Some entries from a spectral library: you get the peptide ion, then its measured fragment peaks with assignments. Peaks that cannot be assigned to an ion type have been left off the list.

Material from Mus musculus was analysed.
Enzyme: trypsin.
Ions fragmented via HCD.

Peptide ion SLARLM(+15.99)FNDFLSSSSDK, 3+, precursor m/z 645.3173
1064.523 [14.6] "b9" / 1000.521 [14.5] "b9-CH4SO" / 985.445 [4.1] "y9" / 885.495 [2.0] "b8-CH4SO" / 870.420 [7.6] "y8"
835.443 [1.8] "b7" / 807.449 [4.1] "a7" / 723.352 [27.3] "y7" / 705.340 [4.2] "y7-H2O" / 688.380 [16.9] "b6"
624.381 [4.1] "b6-CH4SO" / 610.267 [46.9] "y6" / 592.257 [5.9] "y6-H2O" / 541.346 [4.9] "b5" / 523.235 [17.6] "y5"
513.350 [2.1] "a5" / 488.265 [4.2] "int(ARLM(+15.99))" / 436.203 [17.1] "y4" / 428.261 [7.8] "b4" / 418.194 [2.0] "y4-H2O"
377.147 [6.4] "int(FND)" / 349.172 [11.9] "y3" / 263.102 [3.6] "int(DF)" / 262.140 [12.4] "y2" / 262.118 [2.1] "y5 2+"
244.129 [1.8] "y2-H2O" / 235.108 [8.4] "int(DF-CO)" / 230.077 [4.1] "int(ND)" / 201.123 [23.6] "b2" / 183.113 [3.2] "b2-H2O"
175.071 [6.4] "int(SS)" / 173.128 [86.6] "a2" / 157.061 [6.3] "int(SS-H2O)" / 147.113 [34.8] "y1" / 130.086 [28.7] "y1-NH3"
129.102 [36.4] "y1-H2O" / 120.081 [100.0] "imm(F)" / 104.053 [13.6] "imm(M)"
Confidence in the match: 0.99

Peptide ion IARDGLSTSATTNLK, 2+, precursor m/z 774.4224
1401.727 [10.8] "b14" / 1373.733 [21.8] "a14" / 1288.650 [47.5] "b13" / 1260.654 [20.2] "a13" / 1174.605 [19.1] "b12"
1156.596 [14.4] "b12-H2O" / 1146.613 [17.3] "a12" / 1073.559 [25.1] "b11" / 1055.544 [18.7] "b11-H2O" / 1045.563 [22.5] "a11"
972.512 [42.9] "b10" / 944.515 [31.2] "a10" / 922.483 [10.5] "y9" / 901.472 [25.0] "b9" / 883.462 [15.3] "b9-H2O"
873.480 [7.6] "a9" / 835.449 [3.5] "y8" / 814.441 [20.3] "b8" / 796.432 [8.7] "b8-H2O" / 786.449 [8.2] "a8"
765.417 [14.2] "p-H2O 2+" / 734.404 [6.4] "y7" / 713.395 [13.3] "b7" / 635.823 [10.4] "b13-H2O 2+" / 626.361 [17.7] "b6"
598.367 [4.4] "a6" / 578.802 [17.8] "b12-H2O 2+" / 576.334 [14.3] "y5" / 537.282 [9.2] "b11 2+" / 528.278 [16.1] "b11-H2O 2+"
477.754 [16.3] "b10-H2O 2+" / 475.288 [22.8] "y4" / 458.262 [10.8] "y4-NH3" / 456.257 [27.7] "b4" / 451.240 [7.7] "b9 2+"
442.234 [17.2] "b9-H2O 2+" / 374.240 [34.5] "y3" / 357.214 [24.0] "y3-NH3" / 341.229 [15.1] "b3" / 317.146 [7.3] "int(TTN)"
299.136 [7.0] "int(TTN-H2O)" / 260.197 [65.6] "y2" / 242.186 [9.4] "y2-H2O" / 228.135 [8.8] "int(NL)" / 216.098 [21.9] "int(TN)"
203.103 [10.4] "int(TT)" / 200.140 [21.2] "int(NL-CO)" / 185.129 [11.8] "b2" / 185.092 [19.0] "int(TT-H2O)" / 175.108 [7.1] "int(TT-CO)"
173.092 [3.3] "int(AT)" / 171.113 [14.6] "int(GL)" / 157.134 [8.8] "a2" / 147.113 [100.0] "y1" / 143.118 [38.2] "int(GL-CO)"
130.086 [63.4] "y1-NH3" / 129.102 [80.7] "y1-H2O"
Confidence in the match: 0.99